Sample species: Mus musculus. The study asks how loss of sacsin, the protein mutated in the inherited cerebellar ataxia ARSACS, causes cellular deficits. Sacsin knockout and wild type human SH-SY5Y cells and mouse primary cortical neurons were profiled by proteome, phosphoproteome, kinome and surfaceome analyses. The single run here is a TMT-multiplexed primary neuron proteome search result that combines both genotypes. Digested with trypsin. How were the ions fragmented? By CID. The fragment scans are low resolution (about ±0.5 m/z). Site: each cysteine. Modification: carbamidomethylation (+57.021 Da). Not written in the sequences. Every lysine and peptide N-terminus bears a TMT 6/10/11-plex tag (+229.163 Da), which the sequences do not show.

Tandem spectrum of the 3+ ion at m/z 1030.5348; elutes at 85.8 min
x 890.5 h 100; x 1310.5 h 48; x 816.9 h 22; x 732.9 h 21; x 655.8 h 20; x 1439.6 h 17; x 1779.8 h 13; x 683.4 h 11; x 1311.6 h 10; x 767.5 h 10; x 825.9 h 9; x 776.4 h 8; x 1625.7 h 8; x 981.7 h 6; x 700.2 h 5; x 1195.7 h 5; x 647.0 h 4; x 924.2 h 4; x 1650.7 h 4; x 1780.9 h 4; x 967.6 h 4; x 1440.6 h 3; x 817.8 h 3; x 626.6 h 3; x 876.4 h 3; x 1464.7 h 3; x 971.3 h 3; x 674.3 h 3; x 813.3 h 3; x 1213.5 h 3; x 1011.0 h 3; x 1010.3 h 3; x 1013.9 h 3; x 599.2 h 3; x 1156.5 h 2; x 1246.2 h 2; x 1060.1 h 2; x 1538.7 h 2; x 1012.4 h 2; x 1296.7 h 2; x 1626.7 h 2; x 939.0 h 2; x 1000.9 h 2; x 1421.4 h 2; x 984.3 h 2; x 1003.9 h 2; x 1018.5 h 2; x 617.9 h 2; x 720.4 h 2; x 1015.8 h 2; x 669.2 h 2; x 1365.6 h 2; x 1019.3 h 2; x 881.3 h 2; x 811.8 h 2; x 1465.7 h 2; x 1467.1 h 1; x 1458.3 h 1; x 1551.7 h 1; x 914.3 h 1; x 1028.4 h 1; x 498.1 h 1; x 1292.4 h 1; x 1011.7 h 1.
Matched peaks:
- y3 +CYR, 498.1
- y4 +T, 599.2
- y5 +T, 700.2
- y8 +GTI, 971.3
- y9 +G, 1028.4
- y10 +Q, 1156.5
- y11 +G, 1213.5
- y12 +P, 1310.5
- y12(2+), 655.8
- y13 +E, 1439.6
- y14 +V, 1538.7
- y15 +S, 1625.7
- b11(2+), 683.4
- b12 +V, 1464.7
- b12(2+), 732.9
- b13 +S, 1551.7
- b13(2+), 776.4
- b14 +V, 1650.7
- b14(2+), 825.9
- b15 +E, 1779.8
- b15(2+), 890.5
- b16(2+) +P, 939.0
- b17(2+) +G, 967.6
- b19(2+) +QG, 1060.1
- b22(2+) +GTI, 1195.7
- b23(2+) +T, 1246.2
- y9-18, 1010.3
- b13-18(2+), 767.5
- b14-18(2+), 816.9
- y12 isotope, 1311.6
- y13 isotope, 1440.6
- b12 isotope, 1465.7
- y15 isotope, 1626.7
- b15 isotope, 1780.9
Matches:
1. LRPAEGQPSSLVSVEPGQGGTITTCYR (confidence 99%)
Elemental formula: C129[13C]4H218N37[15N]O44S
Calculated mass: 3088.5814 Da
Explained intensity: 84%
Bond coverage: 12 of 26
Protein: Kinesin-like protein KIFC2 (Kifc2, O08672)
Position in protein: 416-442
Protein's organism: Mus musculus
Neutral mass: 3088.583 Da
Residues the ladder does not order: L1-L11, G20-I22, C25-R27